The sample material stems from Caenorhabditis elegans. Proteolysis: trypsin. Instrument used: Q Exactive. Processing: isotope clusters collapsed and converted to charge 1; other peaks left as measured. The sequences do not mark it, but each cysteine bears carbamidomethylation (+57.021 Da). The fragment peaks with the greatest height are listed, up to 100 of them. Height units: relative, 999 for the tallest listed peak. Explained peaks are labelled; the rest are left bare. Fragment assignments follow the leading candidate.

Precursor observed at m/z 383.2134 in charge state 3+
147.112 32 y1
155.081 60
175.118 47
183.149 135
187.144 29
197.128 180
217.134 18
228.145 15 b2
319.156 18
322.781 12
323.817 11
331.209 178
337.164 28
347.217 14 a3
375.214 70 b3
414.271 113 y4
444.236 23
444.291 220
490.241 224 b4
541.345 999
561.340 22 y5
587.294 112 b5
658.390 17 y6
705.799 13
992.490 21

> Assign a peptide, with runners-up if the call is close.
RAFDPFGPIK (secure, 99%)

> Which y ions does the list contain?
y1, y4, y5 and y6.

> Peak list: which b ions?
b2, b3, b4 and b5.

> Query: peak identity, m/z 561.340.
The peak at m/z 561.340 is the ion y5, which here means the last 5 residues (FGPIK), charge 1+.

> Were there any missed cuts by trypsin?
It contains 1, located after R1.